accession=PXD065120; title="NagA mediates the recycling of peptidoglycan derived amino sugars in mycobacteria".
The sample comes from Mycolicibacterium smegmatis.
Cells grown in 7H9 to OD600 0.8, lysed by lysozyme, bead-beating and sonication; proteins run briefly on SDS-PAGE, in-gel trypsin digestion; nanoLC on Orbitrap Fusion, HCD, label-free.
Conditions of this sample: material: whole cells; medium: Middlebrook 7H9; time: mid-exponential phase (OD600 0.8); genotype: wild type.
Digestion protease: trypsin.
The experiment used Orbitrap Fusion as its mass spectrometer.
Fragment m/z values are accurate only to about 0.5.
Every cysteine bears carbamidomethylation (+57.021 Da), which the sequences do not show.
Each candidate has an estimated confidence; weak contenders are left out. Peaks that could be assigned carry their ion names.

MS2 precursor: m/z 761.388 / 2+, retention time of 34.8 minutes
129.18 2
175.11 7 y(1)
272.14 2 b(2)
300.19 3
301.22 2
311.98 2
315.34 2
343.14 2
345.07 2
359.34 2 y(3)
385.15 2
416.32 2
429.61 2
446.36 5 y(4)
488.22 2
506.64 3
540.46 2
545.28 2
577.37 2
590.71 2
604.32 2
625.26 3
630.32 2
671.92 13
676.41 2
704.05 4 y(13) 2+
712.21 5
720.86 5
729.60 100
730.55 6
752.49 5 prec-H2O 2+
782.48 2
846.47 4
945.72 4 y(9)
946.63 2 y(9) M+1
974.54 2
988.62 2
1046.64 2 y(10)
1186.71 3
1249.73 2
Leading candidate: DRGM[Oxidation]TVAVTESLAR
Match probability: 0.99
PTMs: oxidation on M4
Formula: C61H108N20O23S
Calculated monoisotopic mass: 1520.7617 Da
Intensity explained: 15%
Bonds covered: 7 of 13
Source protein: Threonine synthase (thrC, A0R220)
Position in protein: 70-83
Observed mass: 1520.761 Da
Residues the ladder does not order: G3-M4, V6-E10, L12-A13